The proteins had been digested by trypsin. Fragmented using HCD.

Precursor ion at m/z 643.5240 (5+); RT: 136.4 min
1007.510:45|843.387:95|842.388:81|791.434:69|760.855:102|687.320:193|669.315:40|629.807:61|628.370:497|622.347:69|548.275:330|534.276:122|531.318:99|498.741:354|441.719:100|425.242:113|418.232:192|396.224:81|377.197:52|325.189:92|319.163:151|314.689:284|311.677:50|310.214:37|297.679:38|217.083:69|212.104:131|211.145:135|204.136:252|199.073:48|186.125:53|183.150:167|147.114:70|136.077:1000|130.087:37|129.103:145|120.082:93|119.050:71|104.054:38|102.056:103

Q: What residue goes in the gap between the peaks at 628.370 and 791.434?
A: The separation is 163.064, consistent with tyrosine (Y) at residue mass 163.063.

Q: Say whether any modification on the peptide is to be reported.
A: Negative.

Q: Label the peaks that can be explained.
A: 147.114 y1 | 204.136 y2 | 319.163 y3 | 418.232 y4 | 531.318 y5 | 628.370 y6 | 314.689 y6++ | 791.434 y7 | 396.224 y7++ | 1007.510 y9 | 622.347 b6 | 311.677 b6++ | 377.197 b7++ | 441.719 b8++ | 498.741 b9++ | 548.275 b10++ | 629.807 b11++ | 687.320 b12++ | 760.855 b13++ | 842.388 b14++ | 129.103 y1-H2O | 130.087 y1-NH3 | 186.125 y2-H2O | 183.150 internal-PI-CO | 199.073 internal-SE-H2O | 211.145 internal-PI | 212.104 internal-PN | 217.083 internal-SE | 310.214 internal-PIV | 325.189 internal-PNL | 425.242 internal-PIVD | 102.056 imm. E | 104.054 imm. M | 120.082 imm. F | 136.077 imm. Y

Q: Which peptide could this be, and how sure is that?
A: {"GLRGTHMENVYDFYKPNLASEYPIVDGK": 0.99}

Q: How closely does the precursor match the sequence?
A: Calculated m/z 643.5193 implies an error of +7.3 ppm.

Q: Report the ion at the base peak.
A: At m/z 136.077 the ion is imm. Y, which denotes the immonium ion of tyrosine.

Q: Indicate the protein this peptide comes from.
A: Hydroxymethylglutaryl-CoA synthase, mitochondrial (HMGCS2, P54868), residues 229 to 256.